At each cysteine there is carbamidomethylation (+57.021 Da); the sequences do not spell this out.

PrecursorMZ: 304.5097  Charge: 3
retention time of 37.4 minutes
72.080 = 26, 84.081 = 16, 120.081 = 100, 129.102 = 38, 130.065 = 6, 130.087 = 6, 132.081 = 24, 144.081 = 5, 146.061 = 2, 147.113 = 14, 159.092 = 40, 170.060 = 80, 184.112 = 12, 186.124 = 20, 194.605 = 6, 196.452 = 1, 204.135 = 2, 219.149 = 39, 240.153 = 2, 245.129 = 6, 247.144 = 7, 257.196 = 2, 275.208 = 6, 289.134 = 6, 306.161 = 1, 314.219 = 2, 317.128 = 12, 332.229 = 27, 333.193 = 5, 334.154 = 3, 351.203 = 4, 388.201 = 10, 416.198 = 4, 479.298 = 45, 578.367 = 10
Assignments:
72.08	V immonium
84.08	K-NH3 immonium
120.08	F immonium
129.10	y1-H2O
130.09	y1-NH3
147.11	y1
159.09	W immonium
186.12	int. GK
219.15	int. FV-CO
240.15	y4++
247.14	int. FV
257.20	y2-H2O
275.21	y2
306.16	a2
314.22	y3-H2O
332.23	y3
333.19	int. FGK
334.15	b2
479.30	y4
578.37	y5
Shortlist:
1) WFVFGKK	99%
PTMs: none
Matched intensity: 69%
Bonds covered: 5 of 6
Taxon: Sordaria macrospora
Observed mass: 910.507 Da

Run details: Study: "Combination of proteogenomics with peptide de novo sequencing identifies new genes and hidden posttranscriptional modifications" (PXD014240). Taxon: Sordaria macrospora. Recorded for this sample: strain: R19027 (wild type); genotype: wild type; genome: PRJNA391581; material: mycelium; time: 7 days; medium: BMM liquid medium; method: trypsin digestion, pH 8. Digestion enzyme: trypsin.